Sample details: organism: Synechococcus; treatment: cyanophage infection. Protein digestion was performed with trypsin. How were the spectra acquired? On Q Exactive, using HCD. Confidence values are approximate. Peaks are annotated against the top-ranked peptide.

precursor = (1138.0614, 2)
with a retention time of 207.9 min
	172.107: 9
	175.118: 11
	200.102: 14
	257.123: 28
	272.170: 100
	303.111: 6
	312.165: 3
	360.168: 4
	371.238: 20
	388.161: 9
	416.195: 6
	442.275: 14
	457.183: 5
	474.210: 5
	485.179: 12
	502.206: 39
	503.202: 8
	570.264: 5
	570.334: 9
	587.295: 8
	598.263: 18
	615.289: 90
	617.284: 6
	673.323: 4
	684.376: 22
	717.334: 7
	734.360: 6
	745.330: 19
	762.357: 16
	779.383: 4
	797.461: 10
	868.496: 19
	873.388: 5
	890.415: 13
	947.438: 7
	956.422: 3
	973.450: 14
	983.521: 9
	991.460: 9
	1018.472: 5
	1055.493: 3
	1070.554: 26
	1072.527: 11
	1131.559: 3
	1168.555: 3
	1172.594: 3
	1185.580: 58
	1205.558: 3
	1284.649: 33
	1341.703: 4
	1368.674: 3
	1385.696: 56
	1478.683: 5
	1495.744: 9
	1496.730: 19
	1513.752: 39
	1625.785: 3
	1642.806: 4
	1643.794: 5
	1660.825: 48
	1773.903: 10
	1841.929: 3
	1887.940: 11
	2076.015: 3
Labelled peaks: 175.118 y1 +R | 272.170 y2 +P | 371.238 y3 +V | 442.275 y4 +A | 570.334 y5 +Q | 684.376 y6 +N | 797.461 y7 +L | 868.496 y8 +A | 983.521 y9 +D | 1070.554 y10 +S | 1185.580 y11 +D | 1284.649 y12 +V | 1385.696 y13 +T | 1513.752 y14 +Q | 1660.825 y15 +F | 1773.903 y16 +L | 1887.940 y17 +N | 2076.015 y19 +GM | 200.102 b2 +(+57.02)-AA | 257.123 b3 +G | 388.161 b4 +M | 502.206 b5 +N | 615.289 b6 +L | 762.357 b7 +F | 890.415 b8 +Q | 991.460 b9 +T | 1205.558 b11 +VD | 1168.555 y11-NH3 | 1368.674 y13-NH3 | 1495.744 y14-H2O | 1496.730 y14-NH3 | 1642.806 y15-H2O | 1643.794 y15-NH3 | 485.179 b5-NH3 | 598.263 b6-NH3 | 745.330 b7-NH3 | 873.388 b8-NH3 | 973.450 b9-H2O | 1072.527 b10-H2O | 172.107 a2 | 360.168 a4 | 474.210 a5 | 587.295 a6 | 734.360 a7 | 303.111 internal GMN | 416.195 internal GMNL
Interpretation: (+57.02)-AAGMNLFQTVDSDALNQAVPR
P(correct): 0.35